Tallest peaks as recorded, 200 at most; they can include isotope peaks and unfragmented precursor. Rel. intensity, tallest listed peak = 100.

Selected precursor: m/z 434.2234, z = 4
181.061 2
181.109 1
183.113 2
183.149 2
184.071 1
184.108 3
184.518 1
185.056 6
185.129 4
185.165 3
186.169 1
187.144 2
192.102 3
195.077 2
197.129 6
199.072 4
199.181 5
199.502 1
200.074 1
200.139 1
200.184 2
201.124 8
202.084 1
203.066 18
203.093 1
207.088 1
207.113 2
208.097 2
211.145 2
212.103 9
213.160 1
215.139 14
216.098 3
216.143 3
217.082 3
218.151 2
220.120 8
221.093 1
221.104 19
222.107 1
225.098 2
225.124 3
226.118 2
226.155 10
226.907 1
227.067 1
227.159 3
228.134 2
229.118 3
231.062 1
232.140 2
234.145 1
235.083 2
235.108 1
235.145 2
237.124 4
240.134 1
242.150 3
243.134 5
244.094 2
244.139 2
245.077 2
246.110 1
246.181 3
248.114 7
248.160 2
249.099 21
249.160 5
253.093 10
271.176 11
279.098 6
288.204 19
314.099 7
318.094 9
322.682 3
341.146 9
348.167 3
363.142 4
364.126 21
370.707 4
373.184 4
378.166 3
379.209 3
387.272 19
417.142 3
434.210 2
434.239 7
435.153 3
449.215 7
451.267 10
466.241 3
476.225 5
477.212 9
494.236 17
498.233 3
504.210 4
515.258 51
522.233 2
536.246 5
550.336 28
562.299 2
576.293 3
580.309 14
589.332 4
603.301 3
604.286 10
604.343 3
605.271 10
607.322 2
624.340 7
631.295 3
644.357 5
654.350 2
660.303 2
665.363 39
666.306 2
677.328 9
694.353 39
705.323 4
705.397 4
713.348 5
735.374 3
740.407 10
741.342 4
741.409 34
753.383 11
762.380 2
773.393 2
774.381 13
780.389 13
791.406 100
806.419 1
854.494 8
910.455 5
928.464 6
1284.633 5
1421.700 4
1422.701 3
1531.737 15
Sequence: AIQHDLQHPNEYIR
Match confidence: 0.99
Modified residues: none; Elemental formula: C76H116N24O23; Calculated mass: 1732.8645 Da; Precursor error: -0.0 ppm; Share of listed intensity explained: 32%; Bonds covered: 10 of 13; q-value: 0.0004; Protein match: Coatomer subunit beta (SEC26, P41810); Residues: 106-119; Organism: Saccharomyces cerevisiae; Measured neutral mass: 1732.864 Da; Termini: one end was not made by the enzyme; Residues the ladder does not order: A1-I2, D5-Q7
Assignments: y2 at 288.204 | y3 at 451.267 | y4 at 580.309 | y5 at 694.353 | y6 at 791.406 | y7 at 928.464 | y10 at 1284.633 | y11 at 1421.700 | b2 at 185.129 | b7 at 806.419 | b13++ at 780.389 | y2-NH3 at 271.176 | y4-H2O at 562.299 | y5-NH3 at 677.328 | y6-H2O at 773.393 | y6-NH3 at 774.381 | y7-H2O at 910.455 | y12-H2O at 1531.737 | int PNE at 341.146 | int IQH at 379.209 | int IQHD at 494.236 | int PNEY at 504.210 | y11 isotope at 1422.701

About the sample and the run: Species of origin: Saccharomyces cerevisiae. Sample conditions: material: affinity pull-down eluate. Proteolysis: trypsin. Instrument for these spectra: Orbitrap Fusion Lumos. Fragment m/z values are singly charged equivalents where a charge could be assigned, and as recorded otherwise.